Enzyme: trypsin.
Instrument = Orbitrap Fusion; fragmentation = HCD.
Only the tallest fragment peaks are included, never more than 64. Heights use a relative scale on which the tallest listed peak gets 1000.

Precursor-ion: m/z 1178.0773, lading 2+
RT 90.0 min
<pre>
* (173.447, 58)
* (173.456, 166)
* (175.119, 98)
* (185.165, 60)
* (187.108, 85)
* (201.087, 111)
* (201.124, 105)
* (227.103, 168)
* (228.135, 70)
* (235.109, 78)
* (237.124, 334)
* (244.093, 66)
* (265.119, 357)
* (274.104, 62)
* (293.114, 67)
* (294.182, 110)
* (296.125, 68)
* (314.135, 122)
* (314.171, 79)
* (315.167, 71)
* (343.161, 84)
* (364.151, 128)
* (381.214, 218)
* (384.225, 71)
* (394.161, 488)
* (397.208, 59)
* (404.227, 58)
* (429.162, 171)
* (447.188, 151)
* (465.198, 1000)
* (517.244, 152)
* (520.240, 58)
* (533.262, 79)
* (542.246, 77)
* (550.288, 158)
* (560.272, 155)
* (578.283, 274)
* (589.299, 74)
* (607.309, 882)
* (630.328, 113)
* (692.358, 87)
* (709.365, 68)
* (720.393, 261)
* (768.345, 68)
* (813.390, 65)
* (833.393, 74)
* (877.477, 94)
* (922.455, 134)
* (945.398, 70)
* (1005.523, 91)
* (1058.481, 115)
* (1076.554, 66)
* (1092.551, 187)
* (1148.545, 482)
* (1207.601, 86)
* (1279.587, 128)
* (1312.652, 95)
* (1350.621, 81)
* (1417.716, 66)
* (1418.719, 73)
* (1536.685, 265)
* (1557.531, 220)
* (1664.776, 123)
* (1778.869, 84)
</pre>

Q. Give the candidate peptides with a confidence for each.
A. TYEAIIKGEAMPESDLPESFK [confident]

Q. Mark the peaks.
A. 294.182: y2+, 381.214: y3+, 607.309: y5+, 720.393: y6+, 922.455: y8+, 1148.545: y10+, 1279.587: y11+, 1350.621: y12+, 1536.685: y14+, 1664.776: y15+, 265.119: b2+, 394.161: b3+, 465.198: b4+, 578.283: b5+, 1005.523: b9+, 1076.554: b10+, 1207.601: b11+, 589.299: y5-H2O+, 447.188: b4-H2O+, 560.272: b5-H2O+, 237.124: a2+, 550.288: a5+, 201.087: int. EA, 227.103: int. PE, 235.109: int. SF, 293.114: int. YE, 296.125: int. PES-H2O, 314.135: int. PES, 314.171: int. EAI, 315.167: int. KGE, 364.151: int. YEA, 429.162: int. PESD, 542.246: int. PESDL

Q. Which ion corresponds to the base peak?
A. The signal at m/z 465.198 is annotated b4+: the first 4 residues (TYEA), charge 1+.

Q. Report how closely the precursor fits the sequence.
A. Error in ppm: +2.1 (calculated m/z 1178.0749).

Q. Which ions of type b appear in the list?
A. b2, b3, b4, b5, b9, b10 and b11.

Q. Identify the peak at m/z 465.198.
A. For m/z 465.198, the assignment is b4+: the first 4 residues (TYEA), charge 1+.